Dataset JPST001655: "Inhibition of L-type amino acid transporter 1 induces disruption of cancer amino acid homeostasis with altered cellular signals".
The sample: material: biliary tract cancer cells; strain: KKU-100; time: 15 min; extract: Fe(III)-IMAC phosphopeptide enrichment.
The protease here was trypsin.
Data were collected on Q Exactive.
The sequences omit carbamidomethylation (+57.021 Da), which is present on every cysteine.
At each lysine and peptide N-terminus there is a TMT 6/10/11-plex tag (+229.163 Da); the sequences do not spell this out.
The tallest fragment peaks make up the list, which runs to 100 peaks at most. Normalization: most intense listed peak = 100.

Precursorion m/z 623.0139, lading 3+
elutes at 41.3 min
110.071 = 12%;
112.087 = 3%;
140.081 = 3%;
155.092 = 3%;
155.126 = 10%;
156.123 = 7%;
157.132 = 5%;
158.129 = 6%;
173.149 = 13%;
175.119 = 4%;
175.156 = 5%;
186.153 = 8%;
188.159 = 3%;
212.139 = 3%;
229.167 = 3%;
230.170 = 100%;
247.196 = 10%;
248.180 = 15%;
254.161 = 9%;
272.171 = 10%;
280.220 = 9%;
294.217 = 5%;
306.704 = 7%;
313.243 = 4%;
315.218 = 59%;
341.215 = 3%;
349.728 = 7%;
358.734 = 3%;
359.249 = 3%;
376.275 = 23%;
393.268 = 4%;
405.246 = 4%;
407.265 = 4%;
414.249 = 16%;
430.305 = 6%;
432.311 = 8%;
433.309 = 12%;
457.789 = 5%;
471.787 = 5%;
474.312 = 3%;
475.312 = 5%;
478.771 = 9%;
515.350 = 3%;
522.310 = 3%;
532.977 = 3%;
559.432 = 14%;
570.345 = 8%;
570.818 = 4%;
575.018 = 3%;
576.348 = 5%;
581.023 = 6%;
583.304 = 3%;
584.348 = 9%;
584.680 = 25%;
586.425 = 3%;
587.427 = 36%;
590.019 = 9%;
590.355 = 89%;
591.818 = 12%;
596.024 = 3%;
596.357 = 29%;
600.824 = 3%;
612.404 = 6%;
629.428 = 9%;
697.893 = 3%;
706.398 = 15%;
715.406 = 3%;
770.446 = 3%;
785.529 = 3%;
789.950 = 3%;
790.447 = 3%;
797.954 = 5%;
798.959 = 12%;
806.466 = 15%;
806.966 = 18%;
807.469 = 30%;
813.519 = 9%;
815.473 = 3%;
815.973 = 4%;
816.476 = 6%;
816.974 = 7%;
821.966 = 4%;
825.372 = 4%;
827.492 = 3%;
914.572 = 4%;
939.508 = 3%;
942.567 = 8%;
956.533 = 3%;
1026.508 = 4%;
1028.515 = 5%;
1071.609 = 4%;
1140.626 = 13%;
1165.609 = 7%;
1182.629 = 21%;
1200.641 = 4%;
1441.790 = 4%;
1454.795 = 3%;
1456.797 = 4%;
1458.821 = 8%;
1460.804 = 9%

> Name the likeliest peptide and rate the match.
* KPEEES[Phospho]PRK (very high, 99%)

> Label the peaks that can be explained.
376.275 [y1], 629.428 [y3], 315.218 [y3++], 587.427 [b1], 294.217 [b1++], 813.519 [b3], 407.265 [b3++], 942.567 [b4], 471.787 [b4++], 1071.609 [b5], 359.249 [y1-NH3], 515.350 [y2-NH3], 612.404 [y3-NH3], 306.704 [y3-NH3++], 349.728 [y4-H3PO4++], 827.492 [y5-H3PO4], 414.249 [y5-H3PO4++], 956.533 [y6-H3PO4], 478.771 [y6-H3PO4++], 1182.629 [y8-H3PO4], 591.818 [y8-H3PO4++], 1140.626 [b6-H3PO4], 570.818 [b6-H3PO4++], 559.432 [a1], 785.529 [a3], 914.572 [a4], 590.355 [precursor-H3PO4+++], 112.087 [R-NH3 immonium], 230.170 [tag ion]

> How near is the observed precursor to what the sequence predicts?
Calculated m/z: 623.0146; error: -1.2 ppm.

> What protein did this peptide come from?
Nuclear autoantigenic sperm protein (NASP, P49321), residues 721 to 729.

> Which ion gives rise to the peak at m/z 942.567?
That's b4 at m/z 942.567, in other words the first 4 residues (KPEE), charge 1+.

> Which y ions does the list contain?
y1 and y3.